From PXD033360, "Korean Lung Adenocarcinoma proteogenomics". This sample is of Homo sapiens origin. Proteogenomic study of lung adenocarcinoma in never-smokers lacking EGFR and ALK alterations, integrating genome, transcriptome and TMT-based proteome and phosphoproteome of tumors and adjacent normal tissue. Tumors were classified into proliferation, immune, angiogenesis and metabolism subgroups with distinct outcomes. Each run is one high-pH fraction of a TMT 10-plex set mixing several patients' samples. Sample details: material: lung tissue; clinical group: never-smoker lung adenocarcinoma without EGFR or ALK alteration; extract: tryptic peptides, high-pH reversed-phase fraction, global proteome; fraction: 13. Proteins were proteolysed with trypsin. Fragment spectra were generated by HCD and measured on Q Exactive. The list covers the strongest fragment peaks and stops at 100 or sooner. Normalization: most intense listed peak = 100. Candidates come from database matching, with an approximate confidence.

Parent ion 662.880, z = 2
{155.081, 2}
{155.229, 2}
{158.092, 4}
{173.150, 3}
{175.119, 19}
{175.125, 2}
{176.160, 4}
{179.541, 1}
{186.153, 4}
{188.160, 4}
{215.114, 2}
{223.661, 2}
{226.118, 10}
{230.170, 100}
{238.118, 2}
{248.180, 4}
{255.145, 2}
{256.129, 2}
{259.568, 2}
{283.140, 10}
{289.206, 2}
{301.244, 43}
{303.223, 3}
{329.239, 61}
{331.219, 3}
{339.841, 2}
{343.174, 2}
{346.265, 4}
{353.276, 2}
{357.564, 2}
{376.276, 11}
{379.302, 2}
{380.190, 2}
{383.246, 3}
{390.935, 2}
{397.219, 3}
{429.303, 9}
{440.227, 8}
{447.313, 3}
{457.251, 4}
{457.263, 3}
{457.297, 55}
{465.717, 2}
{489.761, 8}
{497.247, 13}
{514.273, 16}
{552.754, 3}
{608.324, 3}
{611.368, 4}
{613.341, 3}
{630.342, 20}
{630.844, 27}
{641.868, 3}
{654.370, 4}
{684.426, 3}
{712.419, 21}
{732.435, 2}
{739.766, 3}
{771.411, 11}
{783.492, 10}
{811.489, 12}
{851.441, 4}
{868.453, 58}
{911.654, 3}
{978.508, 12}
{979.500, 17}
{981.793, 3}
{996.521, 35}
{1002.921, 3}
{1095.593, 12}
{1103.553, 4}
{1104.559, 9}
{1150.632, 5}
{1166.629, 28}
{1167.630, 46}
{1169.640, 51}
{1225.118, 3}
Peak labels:
ion	m/z
y1	175.119
y4	457.251
y5	514.273
y6	613.341
y8	771.411
y10	996.521
b1	329.239
b2	457.297
b4	611.368
b5	712.419
b6	811.489
b10	1150.632
y1-NH3	158.092
y2-NH3	215.114
y3-NH3	343.174
y4-NH3	440.227
y5-NH3	497.247
y9-NH3	851.441
y10-H2O	978.508
y10-NH3	979.500
y10-H2O(2+)	489.761
a1	301.244
a2	429.303
a5	684.426
a6	783.492
parent-NH3(2+)	654.370
internal PG	155.081
internal QP	226.118
internal PGT-H2O	238.118
internal PGT	256.129
internal QPG	283.140
cleaved tag	230.170
Shortlist: {"[TMT6plex]-VQPGTVGPQGR": "secure"}
Modified residues: a TMT 6/10/11-plex tag on the N-terminus | Share of listed intensity explained: 59% | Bond coverage: 8 of 10 | From protein: Collagen alpha-2(IV) chain (COL4A2, P08572) | Residues: 1399-1409 | Neutral mass: 1323.745 Da